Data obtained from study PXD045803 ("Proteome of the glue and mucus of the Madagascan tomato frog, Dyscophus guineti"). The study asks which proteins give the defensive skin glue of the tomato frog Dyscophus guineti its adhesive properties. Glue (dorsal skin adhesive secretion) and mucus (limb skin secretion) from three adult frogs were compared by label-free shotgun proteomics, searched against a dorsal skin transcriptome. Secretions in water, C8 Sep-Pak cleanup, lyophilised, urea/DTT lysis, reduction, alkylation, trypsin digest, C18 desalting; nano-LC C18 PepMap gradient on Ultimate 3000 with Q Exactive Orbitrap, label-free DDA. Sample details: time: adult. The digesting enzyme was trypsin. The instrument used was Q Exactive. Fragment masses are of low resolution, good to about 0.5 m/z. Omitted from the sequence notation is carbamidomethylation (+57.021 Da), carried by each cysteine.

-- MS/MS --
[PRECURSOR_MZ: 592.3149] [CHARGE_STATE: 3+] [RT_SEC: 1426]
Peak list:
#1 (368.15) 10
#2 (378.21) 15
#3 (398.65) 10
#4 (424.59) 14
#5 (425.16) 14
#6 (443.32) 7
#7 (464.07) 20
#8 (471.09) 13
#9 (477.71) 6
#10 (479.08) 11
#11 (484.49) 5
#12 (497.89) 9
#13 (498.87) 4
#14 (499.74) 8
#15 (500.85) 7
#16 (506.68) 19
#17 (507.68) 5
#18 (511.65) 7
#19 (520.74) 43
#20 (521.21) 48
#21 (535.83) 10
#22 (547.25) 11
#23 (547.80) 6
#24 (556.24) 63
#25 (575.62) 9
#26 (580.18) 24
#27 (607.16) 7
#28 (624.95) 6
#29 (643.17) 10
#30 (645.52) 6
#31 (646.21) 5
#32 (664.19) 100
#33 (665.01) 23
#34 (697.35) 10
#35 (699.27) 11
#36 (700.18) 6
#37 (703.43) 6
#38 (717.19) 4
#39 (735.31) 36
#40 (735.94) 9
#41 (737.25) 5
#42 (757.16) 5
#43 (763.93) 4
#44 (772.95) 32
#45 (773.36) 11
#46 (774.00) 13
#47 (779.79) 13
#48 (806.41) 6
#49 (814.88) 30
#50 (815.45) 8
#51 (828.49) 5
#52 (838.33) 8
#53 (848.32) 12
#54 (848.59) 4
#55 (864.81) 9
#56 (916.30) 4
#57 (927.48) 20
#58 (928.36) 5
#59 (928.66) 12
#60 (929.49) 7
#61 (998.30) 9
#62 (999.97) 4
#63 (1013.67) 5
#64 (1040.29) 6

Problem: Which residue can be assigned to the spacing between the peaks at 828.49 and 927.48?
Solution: The peaks are 98.99 apart, matching valine (V) with residue mass 99.07.

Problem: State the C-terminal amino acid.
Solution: Residue: lysine (K).

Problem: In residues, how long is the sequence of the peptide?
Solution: Its length is 17 residues.

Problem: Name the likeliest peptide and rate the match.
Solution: {"VMSSRPVAVIAGQTCAK": 0.99}

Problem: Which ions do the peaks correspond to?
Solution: 378.21 = y3, 479.08 = y4, 607.16 = y5, 664.19 = y6, 735.31 = y7, 368.15 = y7(2+), 848.32 = y8, 424.59 = y8(2+), 772.95 = y15(2+), 838.33 = y16(2+), 828.49 = b8, 927.48 = b9, 464.07 = b9(2+), 521.21 = b10(2+), 556.24 = b11(2+), 699.27 = b14(2+), 779.79 = b15(2+), 814.88 = b16(2+), 646.21 = y6-H2O, 717.19 = y7-H2O, 547.25 = b11-H2O(2+), 665.01 = y6 M+1, 928.36 = b9 M+1

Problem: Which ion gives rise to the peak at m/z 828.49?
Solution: That's b8 at m/z 828.49, in other words the first 8 residues (VMSSRPVA), charge 1+.

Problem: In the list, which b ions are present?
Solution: b8, b9, b10, b11, b14, b15 and b16.